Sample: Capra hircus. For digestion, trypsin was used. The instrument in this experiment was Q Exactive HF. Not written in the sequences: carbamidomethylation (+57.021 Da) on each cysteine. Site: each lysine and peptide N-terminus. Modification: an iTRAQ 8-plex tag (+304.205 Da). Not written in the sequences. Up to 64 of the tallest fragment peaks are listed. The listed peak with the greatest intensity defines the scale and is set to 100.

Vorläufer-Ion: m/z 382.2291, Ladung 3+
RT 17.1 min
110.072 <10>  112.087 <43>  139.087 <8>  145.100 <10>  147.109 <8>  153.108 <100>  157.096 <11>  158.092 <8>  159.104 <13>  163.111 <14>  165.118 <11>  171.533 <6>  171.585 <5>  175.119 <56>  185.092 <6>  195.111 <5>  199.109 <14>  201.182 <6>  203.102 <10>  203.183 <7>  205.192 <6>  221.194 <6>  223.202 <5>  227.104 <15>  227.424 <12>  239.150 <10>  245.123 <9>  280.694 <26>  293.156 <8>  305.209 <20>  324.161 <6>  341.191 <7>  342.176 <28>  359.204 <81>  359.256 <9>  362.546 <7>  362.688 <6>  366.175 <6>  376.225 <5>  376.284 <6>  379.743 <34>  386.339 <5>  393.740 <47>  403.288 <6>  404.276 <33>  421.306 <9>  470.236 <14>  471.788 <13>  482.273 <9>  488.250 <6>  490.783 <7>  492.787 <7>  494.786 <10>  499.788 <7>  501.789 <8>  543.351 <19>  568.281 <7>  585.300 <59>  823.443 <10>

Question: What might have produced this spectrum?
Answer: VRPEPSR
Estimated confidence: very likely

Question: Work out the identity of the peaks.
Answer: y1 = 175.119; y3 = 359.204; y4 = 488.250; y5 = 585.300; y5²⁺ = 293.156; b1 = 404.276; b2²⁺ = 280.694; b4²⁺ = 393.740; y1-NH3 = 158.092; y2-NH3 = 245.123; y3-H2O = 341.191; y3-NH3 = 342.176; y4-H2O = 470.236; y5-NH3 = 568.281; y6-NH3²⁺ = 362.688; b2-NH3 = 543.351; a1 = 376.284; parent-H2O³⁺ = 376.225; int. PS-CO = 157.096; int. PS = 185.092; int. PE-CO = 199.109; int. PE = 227.104; imm R-NH3 = 112.087

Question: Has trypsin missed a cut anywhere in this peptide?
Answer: Missed cleavages: none.